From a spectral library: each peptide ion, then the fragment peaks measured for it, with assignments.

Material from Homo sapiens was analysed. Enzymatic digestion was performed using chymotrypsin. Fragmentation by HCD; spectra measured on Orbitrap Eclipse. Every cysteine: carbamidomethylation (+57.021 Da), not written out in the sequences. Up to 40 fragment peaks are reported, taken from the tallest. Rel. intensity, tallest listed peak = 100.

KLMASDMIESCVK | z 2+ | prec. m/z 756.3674
• 120.0804 <12>
• 129.1019 <100> "y1-18"
• 136.0755 <9>
• 147.1124 <10> "y1"
• 197.1644 <14>
• 226.1183 <13>
• 242.1860 <12> "b2"
• 329.1481 <13>
• 355.2154 <13> "b3-18"
• 373.2261 <12> "b3"
• 405.1457 <9> "MASD internal"
• 406.2122 <17> "y3"
• 493.2441 <40> "y4"
• 536.2759 <26>
• 578.8182 <10>
• 622.2875 <30> "y5"
• 652.3555 <12>
• 700.3468 <14>
• 735.3653 <21> "y6"
• 777.3613 <13> "b7"
• 847.3786 <22>
• 848.3826 <38>
• 866.4099 <21> "y7"
• 890.4490 <16> "b8"
• 970.4977 <11>
• 981.4414 <17> "y8"
• 1000.5110 <9>
• 1019.4866 <13> "b9"
• 1068.4708 <47> "y9"
• 1069.4954 <17>
• 1071.5428 <25>
• 1139.5076 <57> "y10"
• 1147.5729 <15>
• 1213.6149 <14>
• 1218.6119 <10>
• 1232.5658 <13>
• 1270.5486 <85> "y11"
• 1328.6450 <22>
• 1383.6299 <38> "y12"
• 1399.6917 <11>
How sure: secure

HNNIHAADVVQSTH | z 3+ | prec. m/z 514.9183
• 120.0806 <43>
• 129.1019 <100>
• 136.0753 <18>
• 156.0765 <41> "y1"
• 177.1020 <24>
• 181.5626 <28>
• 189.0871 <23>
• 226.1190 <9>
• 294.6550 <12>
• 299.1689 <11>
• 308.6514 <34> "b5^2"
• 344.1640 <20> "b6^2"
• 437.2033 <41> "b8^2"
• 471.2792 <10>
• 473.2449 <10>
• 479.2376 <35> "b4"
• 487.2405 <15>
• 508.6367 <14>
• 508.9634 <19>
• 509.3047 <11>
• 528.7766 <24>
• 531.7951 <36>
• 555.3265 <11>
• 571.2852 <15> "y5"
• 592.3076 <11>
• 592.6466 <15>
• 616.2988 <9> "b5"
• 618.3246 <16>
• 631.3281 <10>
• 641.8600 <17>
• 643.3256 <9>
• 651.3552 <10>
• 668.3494 <9>
• 683.4232 <10>
• 687.3428 <10> "b6"
• 713.3461 <9>
• 714.9251 <10>
• 758.3800 <15> "b7"
• 797.3774 <13>
• 868.4650 <9>
How sure: secure

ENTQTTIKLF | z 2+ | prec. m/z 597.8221
• 120.0804 <88> "imm F"
• 129.1019 <100>
• 136.0753 <36>
• 148.6338 <18>
• 148.6440 <71>
• 148.6571 <31>
• 148.6662 <24>
• 165.0537 <16>
• 166.0858 <60> "y1"
• 182.0807 <28>
• 187.0711 <27>
• 187.1436 <23>
• 200.1390 <15>
• 201.1230 <19>
• 215.1381 <17>
• 226.0818 <21> "b2-18"
• 229.1544 <24>
• 230.1133 <20>
• 242.1864 <16>
• 244.0928 <23> "b2"
• 245.1129 <19>
• 270.1088 <16>
• 272.1246 <17>
• 279.1706 <27> "y2"
• 288.1194 <20>
• 319.1400 <30>
• 327.1300 <21> "b3-18"
• 385.2090 <23>
• 407.2659 <35> "y3"
• 557.3674 <18>
• 621.2677 <17>
• 666.2903 <22>
• 700.3390 <19>
• 722.4405 <17> "y6"
• 795.3329 <39>
• 880.4348 <16>
• 898.4498 <27>
• 908.4174 <17>
• 915.4855 <15>
• 1009.4599 <18>
How sure: secure